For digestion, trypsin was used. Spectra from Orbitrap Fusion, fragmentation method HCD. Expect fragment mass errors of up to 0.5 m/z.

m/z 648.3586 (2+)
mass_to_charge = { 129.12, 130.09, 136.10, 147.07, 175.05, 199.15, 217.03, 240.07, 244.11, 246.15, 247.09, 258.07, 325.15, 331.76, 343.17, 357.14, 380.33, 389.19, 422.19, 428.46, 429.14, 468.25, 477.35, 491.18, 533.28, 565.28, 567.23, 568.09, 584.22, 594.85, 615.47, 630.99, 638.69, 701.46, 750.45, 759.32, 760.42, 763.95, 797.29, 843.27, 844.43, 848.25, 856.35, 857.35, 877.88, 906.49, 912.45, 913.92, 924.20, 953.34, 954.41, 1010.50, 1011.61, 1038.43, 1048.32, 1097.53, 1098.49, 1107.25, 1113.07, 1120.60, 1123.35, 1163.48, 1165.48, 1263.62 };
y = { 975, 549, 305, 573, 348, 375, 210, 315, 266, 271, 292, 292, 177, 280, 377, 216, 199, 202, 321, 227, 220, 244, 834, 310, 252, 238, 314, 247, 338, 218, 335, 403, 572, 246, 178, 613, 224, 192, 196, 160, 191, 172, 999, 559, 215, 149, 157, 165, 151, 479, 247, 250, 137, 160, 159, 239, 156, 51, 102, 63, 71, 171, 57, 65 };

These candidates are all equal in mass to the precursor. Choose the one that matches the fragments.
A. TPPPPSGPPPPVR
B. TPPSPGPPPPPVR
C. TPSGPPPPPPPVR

Option C. Matched fragment ions of the b and y series: 6 for A, 9 for B and 14 for C.

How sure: almost certain, 99%
Marked peaks: y(1) 175.05; b(2) 199.15; a(3) 258.07; b(4)-H2O 325.15; y(6)++ 331.76; b(4) 343.17; y(7)++ 380.33; b(5)-H2O 422.19; y(4) 468.25; y(9)++ 477.35; y(5) 565.28; y(7) 759.32; y(7) iso1 760.42; y(8) 856.35; y(8) iso1 857.35; y(9) 953.34; y(9) iso1 954.41; y(10) 1010.50; y(10) iso1 1011.61; y(11) 1097.53; y(11) iso1 1098.49